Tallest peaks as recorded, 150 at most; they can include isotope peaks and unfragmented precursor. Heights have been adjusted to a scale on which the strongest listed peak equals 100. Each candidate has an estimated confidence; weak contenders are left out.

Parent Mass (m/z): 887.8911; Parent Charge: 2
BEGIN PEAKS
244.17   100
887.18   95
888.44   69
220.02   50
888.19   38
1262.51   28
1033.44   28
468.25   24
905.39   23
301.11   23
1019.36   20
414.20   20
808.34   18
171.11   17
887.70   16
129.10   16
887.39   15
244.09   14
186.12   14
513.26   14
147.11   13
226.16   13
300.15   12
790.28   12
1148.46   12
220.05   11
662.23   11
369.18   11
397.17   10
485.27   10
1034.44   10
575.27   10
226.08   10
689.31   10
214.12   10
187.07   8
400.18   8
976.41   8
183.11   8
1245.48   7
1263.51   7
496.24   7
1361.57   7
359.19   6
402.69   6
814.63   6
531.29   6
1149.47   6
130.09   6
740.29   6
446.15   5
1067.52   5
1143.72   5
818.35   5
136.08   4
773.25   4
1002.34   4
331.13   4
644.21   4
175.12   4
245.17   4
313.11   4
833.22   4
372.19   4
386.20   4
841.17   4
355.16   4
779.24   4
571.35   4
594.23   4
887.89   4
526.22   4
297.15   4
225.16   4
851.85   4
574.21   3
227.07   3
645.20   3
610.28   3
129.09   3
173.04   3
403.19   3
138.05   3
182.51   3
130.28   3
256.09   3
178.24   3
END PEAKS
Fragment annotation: 147.11: y1 +K, 244.17: y2 +P, 359.19: y3 +D, 575.27: y5 +SE, 689.31: y6 +N, 818.35: y7 +E, 905.39: y8 +S, 976.41: y9 +A, 1033.44: y10 +G, 1148.46: y11 +D, 1262.51: y12 +N, 1361.57: y13 +V, 171.11: b2 +LG, 300.15: b3 +E, 414.20: b4 +N, 513.26: b5 +V, 129.10: y1-H2O, 130.09: y1-NH3, 226.16: y2-H2O, 1245.48: y12-NH3, 397.17: b4-NH3, 496.24: b5-NH3, 610.28: b6-NH3, 386.20: a4, 485.27: a5, 887.89: parent++, 186.12: NV-CO internal, 187.07: GE internal, 214.12: NV internal, 226.08: EN-H2O internal, 244.09: EN internal, 301.11: GEN internal, 313.11: SEN-H2O internal, 331.13: SEN internal, 400.18: GENV internal, 446.15: NSED internal, 245.17: y2 isotope, 1034.44: y10 isotope, 1149.47: y11 isotope, 1263.51: y12 isotope
Peptide call: LGENVNDGASENSEDPK
Confidence in the match: near certain, 99%
Other contenders: n/a
PTMs: none | Molecular formula: C70H111N21O33 | Intensity explained: 49% | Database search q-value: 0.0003 | Precursor neutral mass: 1773.768 Da

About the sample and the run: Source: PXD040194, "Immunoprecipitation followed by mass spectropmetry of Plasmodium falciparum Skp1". Sample source (organism): Plasmodium falciparum 3D7. Peptides were generated by digestion with trypsin. The peptide ions were fragmented by HCD; the mass spectrometer was Q Exactive HF.